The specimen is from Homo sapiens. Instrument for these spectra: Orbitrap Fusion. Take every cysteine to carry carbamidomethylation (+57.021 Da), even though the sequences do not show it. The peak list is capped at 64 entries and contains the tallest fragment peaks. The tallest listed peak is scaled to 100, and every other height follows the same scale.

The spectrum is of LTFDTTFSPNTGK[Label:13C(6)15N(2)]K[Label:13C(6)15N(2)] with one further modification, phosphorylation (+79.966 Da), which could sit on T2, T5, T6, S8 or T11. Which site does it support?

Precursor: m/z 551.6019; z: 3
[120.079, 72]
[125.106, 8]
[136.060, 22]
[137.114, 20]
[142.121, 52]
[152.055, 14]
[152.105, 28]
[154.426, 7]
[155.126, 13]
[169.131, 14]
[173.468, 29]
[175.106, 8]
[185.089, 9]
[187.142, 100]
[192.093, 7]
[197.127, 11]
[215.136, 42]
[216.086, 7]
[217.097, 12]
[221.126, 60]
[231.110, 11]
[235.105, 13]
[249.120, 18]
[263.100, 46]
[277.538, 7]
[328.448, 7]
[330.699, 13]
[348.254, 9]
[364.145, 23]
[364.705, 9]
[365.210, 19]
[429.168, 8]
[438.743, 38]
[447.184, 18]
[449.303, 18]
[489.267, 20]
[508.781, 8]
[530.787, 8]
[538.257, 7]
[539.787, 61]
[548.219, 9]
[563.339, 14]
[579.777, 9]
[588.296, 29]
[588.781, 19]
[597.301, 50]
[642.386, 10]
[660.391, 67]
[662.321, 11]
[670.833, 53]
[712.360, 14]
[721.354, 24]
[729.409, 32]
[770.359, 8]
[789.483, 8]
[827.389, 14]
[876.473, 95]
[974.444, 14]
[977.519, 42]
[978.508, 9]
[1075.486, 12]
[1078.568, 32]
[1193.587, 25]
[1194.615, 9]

Putting the modification on S8 matches y7 at 827.389 and y8 at 974.444; putting it on T6 does not. The ion evidence from y7 at 827.389, y8 at 974.444 and y9 at 1075.486 matches a modified S8 and not a modification on T5. A fit to y4 at 449.303, y5 at 563.339 and y6 at 660.391 is obtained with S8 and not with T11. So it is S8: LTFDTTFS[Phospho]PNTGK[Label:13C(6)15N(2)]K[Label:13C(6)15N(2)].

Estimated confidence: confident
Fragment ions: 155.126 -> y1 +K[Label:13C(6)15N(2)] | 348.254 -> y3 +GK[Label:13C(6)15N(2)] | 449.303 -> y4 +T | 563.339 -> y5 +N | 660.391 -> y6 +P | 330.699 -> y6^2 | 827.389 -> y7 +S[Phospho] | 974.444 -> y8 +F | 1075.486 -> y9 +T | 538.257 -> y9^2 | 588.781 -> y10^2 +T | 770.359 -> y13^2 +TFD | 215.136 -> b2 +LT | 137.114 -> y1-18 | 642.386 -> y6-18 | 729.409 -> y7-98 | 365.210 -> y7-98^2 | 876.473 -> y8-98 | 438.743 -> y8-98^2 | 977.519 -> y9-98 | 489.267 -> y9-98^2 | 1078.568 -> y10-98 | 539.787 -> y10-98^2 | 579.777 -> y10-18^2 | 1193.587 -> y11-98 | 597.301 -> y11-98^2 | 670.833 -> y12-98^2 | 721.354 -> y13-98^2 | 197.127 -> b2-18 | 187.142 -> a2 | 221.126 -> int(TF-28) | 231.110 -> int(TF-18) | 235.105 -> int(FD-28) | 249.120 -> int(TF) | 263.100 -> int(FD) | 364.145 -> int(TFD) | 120.079 -> Imm-F | 978.508 -> y9-98+i